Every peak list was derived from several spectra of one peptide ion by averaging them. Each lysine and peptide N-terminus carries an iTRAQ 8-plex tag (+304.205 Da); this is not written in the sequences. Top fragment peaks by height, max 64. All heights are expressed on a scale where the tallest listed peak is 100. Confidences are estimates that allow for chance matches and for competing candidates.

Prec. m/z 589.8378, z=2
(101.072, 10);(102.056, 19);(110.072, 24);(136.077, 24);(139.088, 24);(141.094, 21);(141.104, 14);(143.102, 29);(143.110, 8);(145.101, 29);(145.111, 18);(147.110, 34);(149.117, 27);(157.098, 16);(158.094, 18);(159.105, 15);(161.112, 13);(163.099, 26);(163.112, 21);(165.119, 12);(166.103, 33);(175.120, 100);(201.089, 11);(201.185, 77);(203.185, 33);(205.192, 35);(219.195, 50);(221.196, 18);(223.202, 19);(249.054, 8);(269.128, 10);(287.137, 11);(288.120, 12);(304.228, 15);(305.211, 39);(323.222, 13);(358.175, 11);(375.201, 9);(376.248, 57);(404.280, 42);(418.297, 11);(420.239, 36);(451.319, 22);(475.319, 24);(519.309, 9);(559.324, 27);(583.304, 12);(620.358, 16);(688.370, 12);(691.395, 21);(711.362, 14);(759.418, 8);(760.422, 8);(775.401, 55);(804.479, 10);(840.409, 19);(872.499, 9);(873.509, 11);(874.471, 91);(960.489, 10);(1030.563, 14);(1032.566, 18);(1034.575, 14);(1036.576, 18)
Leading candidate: VSEALAER
How sure: firm, 99%
Modifications: only the fixed ones | Backbone bonds with an ion: 6 of 7 | From protein: Aerobic glycerol-3-phosphate dehydrogenase (glpD, P13035) | Residues: 64-71 | Protein's organism: Escherichia coli | Residues whose order the peaks leave open: A6-E7
Peak annotations:
(101.072, 10) [n/a];(102.056, 19) [imm. E];(110.072, 24) [n/a];(136.077, 24) [n/a];(139.088, 24) [n/a];(141.094, 21) [n/a];(141.104, 14) [n/a];(143.102, 29) [n/a];(143.110, 8) [n/a];(145.101, 29) [n/a];(145.111, 18) [n/a];(147.110, 34) [n/a];(149.117, 27) [n/a];(157.098, 16) [n/a];(158.094, 18) [y1-NH3];(159.105, 15) [n/a];(161.112, 13) [n/a];(163.099, 26) [n/a];(163.112, 21) [n/a];(165.119, 12) [n/a];(166.103, 33) [n/a];(175.120, 100) [y1];(201.089, 11) [n/a];(201.185, 77) [n/a];(203.185, 33) [n/a];(205.192, 35) [n/a];(219.195, 50) [n/a];(221.196, 18) [n/a];(223.202, 19) [n/a];(249.054, 8) [n/a];(269.128, 10) [n/a];(287.137, 11) [y2-NH3];(288.120, 12) [int SEA];(304.228, 15) [n/a];(305.211, 39) [cleaved tag];(323.222, 13) [n/a];(358.175, 11) [y3-NH3];(375.201, 9) [y3];(376.248, 57) [n/a];(404.280, 42) [b1];(418.297, 11) [n/a];(420.239, 36) [n/a];(451.319, 22) [n/a];(475.319, 24) [n/a];(519.309, 9) [n/a];(559.324, 27) [y5];(583.304, 12) [n/a];(620.358, 16) [b3];(688.370, 12) [y6];(691.395, 21) [b4];(711.362, 14) [n/a];(759.418, 8) [n/a];(760.422, 8) [n/a];(775.401, 55) [y7];(804.479, 10) [b5];(840.409, 19) [n/a];(872.499, 9) [n/a];(873.509, 11) [n/a];(874.471, 91) [n/a];(960.489, 10) [n/a];(1030.563, 14) [n/a];(1032.566, 18) [n/a];(1034.575, 14) [n/a];(1036.576, 18) [n/a]

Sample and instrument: The sample comes from Escherichia coli. Fragmented by HCD.